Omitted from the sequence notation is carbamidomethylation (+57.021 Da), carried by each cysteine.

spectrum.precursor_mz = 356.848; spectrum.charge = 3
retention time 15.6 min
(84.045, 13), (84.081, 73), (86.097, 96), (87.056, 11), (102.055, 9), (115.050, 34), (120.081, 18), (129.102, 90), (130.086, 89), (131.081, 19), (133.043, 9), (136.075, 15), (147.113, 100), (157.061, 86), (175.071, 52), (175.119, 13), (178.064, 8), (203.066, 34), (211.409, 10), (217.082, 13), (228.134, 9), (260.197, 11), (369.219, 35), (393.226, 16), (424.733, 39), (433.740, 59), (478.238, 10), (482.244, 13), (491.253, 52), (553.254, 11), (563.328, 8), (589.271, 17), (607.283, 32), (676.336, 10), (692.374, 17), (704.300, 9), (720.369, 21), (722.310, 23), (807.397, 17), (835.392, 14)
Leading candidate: SDEGRYTIK
Estimated probability: 0.99
Other candidates: none close
Calculated monoisotopic mass: 1067.5247 Da
Explained intensity: 65%
Cleavages seen: 5 of 8
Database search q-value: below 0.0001
Species: Mus musculus
Residues the ladder does not order: G4-T7
Assignments: 147.11 (y1); 260.20 (y2); 369.22 (y6++); 433.74 (y7++); 491.25 (y8++); 203.07 (b2); 129.10 (y1-H2O); 130.09 (y1-NH3); 424.73 (y7-H2O++); 482.24 (y8-H2O++); 175.07 (a2); 478.24 (internal GRYT); 84.05 (E-H2O immonium); 84.08 (K-NH3 immonium); 86.10 (L/I immonium); 102.06 (E immonium); 136.08 (Y immonium)

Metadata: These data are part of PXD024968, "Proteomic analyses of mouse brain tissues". The analysed material came from Mus musculus. The protease used was trypsin. Tandem mass spectra were obtained on Q Exactive HF by means of HCD fragmentation.